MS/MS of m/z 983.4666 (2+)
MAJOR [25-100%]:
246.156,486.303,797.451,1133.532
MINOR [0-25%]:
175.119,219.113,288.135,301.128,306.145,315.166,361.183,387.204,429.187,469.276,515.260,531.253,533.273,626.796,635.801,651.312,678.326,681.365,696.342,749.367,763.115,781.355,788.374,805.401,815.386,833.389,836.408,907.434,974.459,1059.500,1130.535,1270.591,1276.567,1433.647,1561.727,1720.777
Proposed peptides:
* AFSVQYHPEASPGPHDAR 99%
Monoisotopic mass: 1964.9129 Da | Error: +2.9 ppm | Source protein: Carbamoyl phosphate synthase small chain (carA, Q1D6L7) | Precursor neutral mass: 1964.919 Da
Peak labels: [(175.119, "y1"), (219.113, "b2"), (246.156, "y2"), (288.135, "b3-H2O"), (301.128, "internal-YH"), (306.145, "b3"), (315.166, "internal-SVQ"), (361.183, "y3"), (387.204, "b4-H2O"), (429.187, "internal-QYH"), (515.260, "b5-H2O"), (533.273, "b5"), (626.796, "y12-H2O^2"), (635.801, "y12^2"), (678.326, "b6-H2O"), (696.342, "b6"), (749.367, "y7"), (781.355, "y14^2"), (805.401, "a7"), (815.386, "b7-H2O"), (833.389, "b7"), (836.408, "y8"), (907.434, "y9"), (974.459, "p-H2O^2"), (1059.500, "b9"), (1130.535, "b10"), (1133.532, "y11"), (1270.591, "y12"), (1433.647, "y13"), (1561.727, "y14"), (1720.777, "b16")]

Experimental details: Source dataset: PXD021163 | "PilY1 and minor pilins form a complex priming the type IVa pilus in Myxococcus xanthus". Sample: Myxococcus xanthus DK 1622. The proteins underwent trypsin digestion. These spectra were measured on Q Exactive.